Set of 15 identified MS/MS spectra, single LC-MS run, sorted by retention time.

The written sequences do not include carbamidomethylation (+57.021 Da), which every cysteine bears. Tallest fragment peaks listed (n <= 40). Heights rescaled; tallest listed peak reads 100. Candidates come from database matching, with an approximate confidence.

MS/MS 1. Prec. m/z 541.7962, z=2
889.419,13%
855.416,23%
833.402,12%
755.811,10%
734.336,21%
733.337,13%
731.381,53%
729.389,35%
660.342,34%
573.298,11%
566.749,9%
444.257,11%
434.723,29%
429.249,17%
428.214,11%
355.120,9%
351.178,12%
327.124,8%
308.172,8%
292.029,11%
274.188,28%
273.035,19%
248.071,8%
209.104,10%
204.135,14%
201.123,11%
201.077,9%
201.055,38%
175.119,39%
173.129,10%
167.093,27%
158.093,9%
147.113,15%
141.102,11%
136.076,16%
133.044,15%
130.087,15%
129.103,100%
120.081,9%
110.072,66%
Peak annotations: [(147.113, "y1"), (429.249, "y4"), (855.416, "y8"), (428.214, "y8 2+"), (129.103, "y1-H2O"), (130.087, "y1-NH3"), (201.123, "y2-NH3")]
Interpretation: KVPDVDPNAK
How sure: 90%
Intensity explained: 23%
Bond coverage: 3 of 9

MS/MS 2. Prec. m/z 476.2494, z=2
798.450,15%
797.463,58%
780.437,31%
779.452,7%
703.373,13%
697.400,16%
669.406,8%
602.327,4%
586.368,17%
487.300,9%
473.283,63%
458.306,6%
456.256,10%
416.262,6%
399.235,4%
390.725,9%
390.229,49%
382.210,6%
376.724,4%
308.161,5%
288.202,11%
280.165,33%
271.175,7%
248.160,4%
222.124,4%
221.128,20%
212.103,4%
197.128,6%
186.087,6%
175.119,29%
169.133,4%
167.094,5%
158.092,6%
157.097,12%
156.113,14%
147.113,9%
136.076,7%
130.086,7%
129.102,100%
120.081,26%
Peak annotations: [(175.119, "y1"), (288.202, "y2"), (416.262, "y3"), (487.300, "y4"), (602.327, "y5"), (703.373, "y6"), (158.092, "y1-NH3"), (271.175, "y2-NH3"), (399.235, "y3-NH3"), (221.128, "a2"), (120.081, "Imm-F")]
Interpretation: TFTDAQLR
How sure: 99%
Intensity explained: 21%
Bond coverage: 6 of 7

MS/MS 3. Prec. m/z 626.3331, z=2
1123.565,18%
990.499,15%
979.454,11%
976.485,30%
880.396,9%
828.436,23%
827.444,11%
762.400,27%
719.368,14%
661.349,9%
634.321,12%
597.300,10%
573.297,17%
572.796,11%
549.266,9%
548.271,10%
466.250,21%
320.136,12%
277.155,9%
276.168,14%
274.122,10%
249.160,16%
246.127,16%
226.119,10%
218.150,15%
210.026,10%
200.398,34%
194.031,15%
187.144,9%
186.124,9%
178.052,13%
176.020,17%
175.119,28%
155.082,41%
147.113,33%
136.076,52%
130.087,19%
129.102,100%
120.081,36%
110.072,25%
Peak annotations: [(147.113, "y1"), (218.150, "y2"), (548.271, "y5"), (661.349, "y6"), (762.400, "y7"), (976.485, "y9"), (1123.565, "y10"), (276.168, "b2"), (129.102, "y1-H2O"), (130.087, "y1-NH3"), (573.297, "b5-H2O"), (120.081, "Imm-F")]
Interpretation: KFDVTLSNEAK
How sure: 99%
Intensity explained: 41%
Bond coverage: 7 of 10

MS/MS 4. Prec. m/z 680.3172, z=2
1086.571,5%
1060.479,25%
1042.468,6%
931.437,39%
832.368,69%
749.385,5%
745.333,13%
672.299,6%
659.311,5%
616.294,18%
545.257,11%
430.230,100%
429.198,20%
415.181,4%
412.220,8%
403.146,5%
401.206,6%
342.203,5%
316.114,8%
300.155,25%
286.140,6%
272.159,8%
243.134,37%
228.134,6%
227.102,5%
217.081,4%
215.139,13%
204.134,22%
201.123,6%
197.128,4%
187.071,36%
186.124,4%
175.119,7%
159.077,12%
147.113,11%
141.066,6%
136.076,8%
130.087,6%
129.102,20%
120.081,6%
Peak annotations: [(147.113, "y1"), (204.134, "y2"), (430.230, "y4"), (545.257, "y5"), (616.294, "y6"), (745.333, "y7"), (832.368, "y8"), (931.437, "y9"), (1060.479, "y10"), (187.071, "b2"), (300.155, "b3"), (429.198, "b4"), (129.102, "y1-H2O"), (130.087, "y1-NH3"), (186.124, "y2-H2O"), (412.220, "y4-H2O"), (1042.468, "y10-H2O"), (159.077, "a2"), (272.159, "a3"), (401.206, "a4"), (215.139, "int. EI-CO"), (217.081, "int. SE"), (227.102, "int. PE"), (243.134, "int. EI"), (316.114, "int. EAD"), (342.203, "int. IEV"), (403.146, "int. SEAD")]
Interpretation: GEIEVSEADPEGK
How sure: 99%
Intensity explained: 88%
Bond coverage: 10 of 12

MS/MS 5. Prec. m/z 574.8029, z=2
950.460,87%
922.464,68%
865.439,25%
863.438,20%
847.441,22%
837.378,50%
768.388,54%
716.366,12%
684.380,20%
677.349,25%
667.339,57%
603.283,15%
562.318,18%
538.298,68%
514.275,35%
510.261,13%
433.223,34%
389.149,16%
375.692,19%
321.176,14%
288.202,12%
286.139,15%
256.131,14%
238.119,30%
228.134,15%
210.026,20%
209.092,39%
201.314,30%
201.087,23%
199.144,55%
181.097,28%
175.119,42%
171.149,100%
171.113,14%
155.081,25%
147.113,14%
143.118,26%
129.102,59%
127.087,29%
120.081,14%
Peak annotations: [(147.113, "y1"), (321.176, "y3"), (562.318, "y5"), (677.349, "y6"), (837.378, "y7"), (950.460, "y8"), (199.144, "b2"), (129.102, "y1-H2O"), (171.149, "a2"), (389.149, "int. LCD")]
Interpretation: VVLCDLQSSK
How sure: 99%
Intensity explained: 34%
Bond coverage: 6 of 9

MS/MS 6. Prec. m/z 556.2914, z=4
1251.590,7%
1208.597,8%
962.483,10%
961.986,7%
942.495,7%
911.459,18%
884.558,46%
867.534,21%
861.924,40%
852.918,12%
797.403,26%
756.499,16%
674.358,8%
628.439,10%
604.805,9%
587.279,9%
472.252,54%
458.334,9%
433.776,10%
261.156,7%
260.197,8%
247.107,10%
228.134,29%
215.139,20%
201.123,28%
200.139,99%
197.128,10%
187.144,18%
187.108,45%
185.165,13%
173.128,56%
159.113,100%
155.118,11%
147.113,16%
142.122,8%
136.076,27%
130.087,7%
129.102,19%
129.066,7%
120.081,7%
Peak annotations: [(147.113, "y1"), (261.156, "y3"), (472.252, "y5"), (587.279, "y6"), (942.495, "y9"), (1208.597, "y11"), (604.805, "y11 2+"), (797.403, "y15 2+"), (861.924, "y16 2+"), (911.459, "y17 2+"), (961.986, "y18 2+"), (187.108, "b2"), (129.102, "y1-H2O"), (130.087, "y1-NH3"), (852.918, "y16-H2O 2+"), (159.113, "a2"), (173.128, "int. TV-CO"), (187.144, "int. IT-CO"), (197.128, "int. IT-H2O"), (200.139, "int. VQ-CO"), (201.123, "int. TV"), (215.139, "int. IT"), (228.134, "int. VQ"), (962.483, "y18 2+ isotope")]
Interpretation: SVITVEGNTLHEVQKDPNGGK
How sure: 99%
Intensity explained: 75%
Bond coverage: 11 of 20

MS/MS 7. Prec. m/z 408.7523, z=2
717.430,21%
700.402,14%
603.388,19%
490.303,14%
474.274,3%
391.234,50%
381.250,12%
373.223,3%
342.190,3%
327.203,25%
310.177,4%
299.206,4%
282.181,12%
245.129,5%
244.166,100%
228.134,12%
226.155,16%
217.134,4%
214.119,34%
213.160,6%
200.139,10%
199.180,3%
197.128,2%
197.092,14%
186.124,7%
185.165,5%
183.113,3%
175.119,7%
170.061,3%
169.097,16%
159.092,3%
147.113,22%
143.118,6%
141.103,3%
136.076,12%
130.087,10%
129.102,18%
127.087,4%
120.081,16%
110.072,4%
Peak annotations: [(147.113, "y1"), (244.166, "y2"), (391.234, "y3"), (490.303, "y4"), (603.388, "y5"), (717.430, "y6"), (214.119, "b2"), (327.203, "b3"), (129.102, "y1-H2O"), (130.087, "y1-NH3"), (226.155, "y2-H2O"), (373.223, "y3-H2O"), (700.402, "y6-NH3"), (197.092, "b2-NH3"), (310.177, "b3-NH3"), (186.124, "a2"), (299.206, "a3"), (185.165, "int. LV-CO"), (200.139, "int. NL-CO"), (213.160, "int. LV"), (217.134, "int. FP-CO"), (228.134, "int. NL"), (245.129, "int. FP"), (474.274, "int. NLVF"), (120.081, "Imm-F")]
Interpretation: VNLVFPK
How sure: 99%
Intensity explained: 82%
Bond coverage: 6 of 6

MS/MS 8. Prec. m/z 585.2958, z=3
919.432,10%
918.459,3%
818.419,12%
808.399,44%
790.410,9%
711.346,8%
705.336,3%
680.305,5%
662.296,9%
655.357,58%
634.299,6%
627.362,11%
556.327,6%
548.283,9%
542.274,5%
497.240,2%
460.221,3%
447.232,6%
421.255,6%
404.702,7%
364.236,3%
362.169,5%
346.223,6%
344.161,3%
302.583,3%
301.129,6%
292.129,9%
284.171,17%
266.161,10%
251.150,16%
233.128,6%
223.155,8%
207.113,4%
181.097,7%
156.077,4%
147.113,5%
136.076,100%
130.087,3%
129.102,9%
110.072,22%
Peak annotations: [(147.113, "y1"), (284.171, "y2"), (447.232, "y3"), (548.283, "y4"), (711.346, "y5"), (808.399, "y6"), (404.702, "y6 2+"), (251.150, "b2"), (364.236, "b3"), (421.255, "b4"), (655.357, "b6"), (818.419, "b7"), (129.102, "y1-H2O"), (130.087, "y1-NH3"), (266.161, "y2-H2O"), (919.432, "y7-NH3"), (460.221, "y7-NH3 2+"), (346.223, "b3-H2O"), (223.155, "a2"), (627.362, "a6"), (292.129, "int. YQ"), (301.129, "int. YH"), (344.161, "int. PYT-H2O"), (362.169, "int. PYT"), (662.296, "int. PYTYH"), (110.072, "Imm-H"), (136.076, "Imm-Y")]
Interpretation: HLLGYAYQPYTYHK
How sure: 99%
Intensity explained: 86%
Bond coverage: 11 of 13

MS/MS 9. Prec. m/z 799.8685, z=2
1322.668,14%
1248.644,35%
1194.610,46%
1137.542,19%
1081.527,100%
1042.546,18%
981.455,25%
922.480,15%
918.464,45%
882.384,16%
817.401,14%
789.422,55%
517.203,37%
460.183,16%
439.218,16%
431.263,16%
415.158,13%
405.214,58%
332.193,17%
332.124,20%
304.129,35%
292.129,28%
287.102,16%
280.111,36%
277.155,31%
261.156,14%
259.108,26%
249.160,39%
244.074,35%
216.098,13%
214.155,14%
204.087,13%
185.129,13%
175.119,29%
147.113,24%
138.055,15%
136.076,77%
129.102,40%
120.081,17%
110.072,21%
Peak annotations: [(147.113, "y1"), (261.156, "y2"), (332.193, "y3"), (431.263, "y4"), (129.102, "y1-H2O"), (280.111, "a2"), (120.081, "Imm-F")]
Interpretation: CFTTNCVDGIVANK
How sure: 90%
Intensity explained: 14%
Bond coverage: 4 of 13
Likely also present: IYQIYEGTSQIQR, charge 2, m/z 799.91; its peaks: y1 175.119, b2 277.155, b3 405.214, y7 789.422, y8 918.464, y9 1081.527, y10 1194.610, y11 1322.668

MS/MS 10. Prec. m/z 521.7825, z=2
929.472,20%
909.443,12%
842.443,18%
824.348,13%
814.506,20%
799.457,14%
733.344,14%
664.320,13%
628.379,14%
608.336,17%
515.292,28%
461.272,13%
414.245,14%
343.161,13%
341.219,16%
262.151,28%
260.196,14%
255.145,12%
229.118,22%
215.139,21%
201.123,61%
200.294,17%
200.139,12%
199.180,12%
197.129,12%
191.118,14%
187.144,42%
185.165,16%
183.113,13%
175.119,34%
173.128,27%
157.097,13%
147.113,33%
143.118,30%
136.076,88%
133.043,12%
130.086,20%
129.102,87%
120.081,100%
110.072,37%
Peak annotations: [(147.113, "y1"), (260.196, "y2"), (461.272, "y4"), (608.336, "y5"), (842.443, "y7"), (929.472, "y8"), (201.123, "b2"), (129.102, "y1-H2O"), (130.086, "y1-NH3"), (183.113, "b2-H2O"), (173.128, "a2"), (120.081, "Imm-F")]
Interpretation: ISSFFSNLK
How sure: 99%
Intensity explained: 42%
Bond coverage: 6 of 8
Likely also present: RCLYACLLTAAPR, charge 3, m/z 522.27; its peaks: y1 175.119, y4 414.245, y5 515.292, y6 628.379, b5 664.320

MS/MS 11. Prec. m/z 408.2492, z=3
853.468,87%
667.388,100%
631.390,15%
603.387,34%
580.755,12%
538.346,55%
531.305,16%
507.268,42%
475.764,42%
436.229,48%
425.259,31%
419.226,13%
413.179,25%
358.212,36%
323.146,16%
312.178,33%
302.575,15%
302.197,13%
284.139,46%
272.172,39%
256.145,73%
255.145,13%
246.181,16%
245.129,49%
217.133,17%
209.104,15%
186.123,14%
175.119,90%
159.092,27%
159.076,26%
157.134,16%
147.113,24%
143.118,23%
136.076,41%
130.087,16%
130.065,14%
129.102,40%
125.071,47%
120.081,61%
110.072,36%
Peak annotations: [(147.113, "y1"), (246.181, "y2"), (603.387, "y5"), (302.197, "y5 2+"), (209.104, "b2"), (323.146, "b3"), (436.229, "b4"), (507.268, "b5"), (129.102, "y1-H2O"), (130.087, "y1-NH3"), (245.129, "b5-H2O 2+"), (358.212, "int. LPF"), (110.072, "Imm-H"), (120.081, "Imm-F")]
Interpretation: HANLALPFIVK
How sure: 99%
Intensity explained: 32%
Bond coverage: 7 of 10

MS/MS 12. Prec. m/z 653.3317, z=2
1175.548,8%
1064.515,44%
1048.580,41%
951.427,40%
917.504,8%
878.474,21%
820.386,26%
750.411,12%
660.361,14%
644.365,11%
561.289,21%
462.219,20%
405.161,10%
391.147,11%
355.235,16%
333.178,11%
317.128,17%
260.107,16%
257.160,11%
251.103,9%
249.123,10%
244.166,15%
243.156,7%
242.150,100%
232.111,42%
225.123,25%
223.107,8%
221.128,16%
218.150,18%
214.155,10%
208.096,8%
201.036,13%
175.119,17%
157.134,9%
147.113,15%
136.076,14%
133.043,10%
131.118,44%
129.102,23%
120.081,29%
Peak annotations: [(147.113, "y1"), (218.150, "y2"), (333.178, "y3"), (462.219, "y4"), (561.289, "y5"), (660.361, "y6"), (820.386, "y7"), (951.427, "y8"), (1064.515, "y9"), (242.150, "b2"), (355.235, "b3"), (129.102, "y1-H2O"), (1175.548, "y10-NH3"), (225.123, "b2-NH3"), (214.155, "a2"), (232.111, "int. CV-CO"), (260.107, "int. CV"), (391.147, "int. MCV"), (405.161, "int. IMC"), (133.043, "Imm-C(cam)")]
Interpretation: LQIMCVVEDAK
How sure: 99%
Intensity explained: 60%
Bond coverage: 9 of 10

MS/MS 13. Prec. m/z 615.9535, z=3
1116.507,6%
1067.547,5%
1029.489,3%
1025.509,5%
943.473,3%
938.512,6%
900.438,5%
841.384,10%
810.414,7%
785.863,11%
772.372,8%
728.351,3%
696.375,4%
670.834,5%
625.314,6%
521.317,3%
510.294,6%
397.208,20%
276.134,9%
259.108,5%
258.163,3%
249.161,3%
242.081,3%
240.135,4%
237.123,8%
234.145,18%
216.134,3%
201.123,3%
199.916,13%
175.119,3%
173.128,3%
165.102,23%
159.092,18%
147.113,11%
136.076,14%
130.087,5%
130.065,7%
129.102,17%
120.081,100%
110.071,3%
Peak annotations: [(147.113, "y1"), (234.145, "y2"), (397.208, "y3"), (510.294, "y4"), (696.375, "y5"), (810.414, "y6"), (938.512, "y7"), (1067.547, "y8"), (670.834, "y10 2+"), (728.351, "y11 2+"), (785.863, "y12 2+"), (276.134, "b2"), (129.102, "y1-H2O"), (130.087, "y1-NH3"), (216.134, "y2-H2O"), (259.108, "b2-NH3"), (120.081, "Imm-F"), (136.076, "Imm-Y"), (159.092, "Imm-W")]
Interpretation: FQDDSWEKNWIYSK
How sure: 99%
Intensity explained: 68%
Bond coverage: 11 of 13

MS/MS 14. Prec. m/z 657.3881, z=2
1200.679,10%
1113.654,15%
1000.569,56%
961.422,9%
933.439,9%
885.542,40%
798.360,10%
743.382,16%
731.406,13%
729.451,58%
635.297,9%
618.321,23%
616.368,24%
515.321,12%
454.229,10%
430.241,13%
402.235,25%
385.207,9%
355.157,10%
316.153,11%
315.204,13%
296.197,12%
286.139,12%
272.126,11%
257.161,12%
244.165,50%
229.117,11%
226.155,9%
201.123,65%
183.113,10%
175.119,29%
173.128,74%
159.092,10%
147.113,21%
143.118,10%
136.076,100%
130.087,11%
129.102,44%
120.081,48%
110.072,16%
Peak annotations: [(147.113, "y1"), (244.165, "y2"), (315.204, "y3"), (402.235, "y4"), (515.321, "y5"), (616.368, "y6"), (729.451, "y7"), (885.542, "y9"), (1000.569, "y10"), (1113.654, "y11"), (1200.679, "y12"), (201.123, "b2"), (129.102, "y1-H2O"), (130.087, "y1-NH3"), (226.155, "y2-H2O"), (385.207, "y4-NH3"), (183.113, "b2-H2O"), (296.197, "b3-H2O"), (173.128, "a2"), (229.117, "int. ID"), (272.126, "int. DGV"), (286.139, "int. IDG"), (316.153, "int. SID")]
Interpretation: LSIDGVLTISAPK
How sure: 99%
Intensity explained: 63%
Bond coverage: 11 of 12

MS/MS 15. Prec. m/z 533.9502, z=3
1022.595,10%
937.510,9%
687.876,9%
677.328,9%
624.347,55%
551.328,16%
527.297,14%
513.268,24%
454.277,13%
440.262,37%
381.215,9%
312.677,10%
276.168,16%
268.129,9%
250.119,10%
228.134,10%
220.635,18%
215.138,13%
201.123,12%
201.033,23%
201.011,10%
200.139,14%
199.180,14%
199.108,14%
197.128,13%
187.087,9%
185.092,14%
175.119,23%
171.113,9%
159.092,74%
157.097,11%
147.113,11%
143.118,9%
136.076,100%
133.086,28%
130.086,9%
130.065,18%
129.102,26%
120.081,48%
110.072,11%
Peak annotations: [(175.119, "y1"), (440.262, "y4"), (220.635, "y4 2+"), (527.297, "y5"), (624.347, "y6"), (312.677, "y6 2+"), (677.328, "b6"), (157.097, "int. PS-CO"), (171.113, "int. PT-CO"), (185.092, "int. PS"), (197.128, "int. TL-H2O"), (199.108, "int. PT"), (215.138, "int. TL"), (136.076, "Imm-Y"), (159.092, "Imm-W")]
Interpretation: APTLYMLWPSPPAR
How sure: 90%
Intensity explained: 52%
Bond coverage: 5 of 13

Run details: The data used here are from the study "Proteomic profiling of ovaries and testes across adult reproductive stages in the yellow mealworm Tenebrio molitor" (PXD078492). The sample derives from Tenebrio molitor. The study profiles the proteomes of adult yellow mealworm gonads to follow reproductive ageing. Ovaries and testes were taken from one eclosion cohort at 1, 20 and 50 days after eclosion: newly emerged adults, peak oviposition and post-peak. Gonad proteins digested to peptides; EASY-nLC 1200 with C18 trap and 15 cm analytical column, 120-min gradient, Q Exactive HF, data-dependent acquisition. Sample conditions: material: ovary; time: 1 days post-eclosion. Proteins were cut into peptides with trypsin. Instrument: Q Exactive HF; fragmentation: HCD.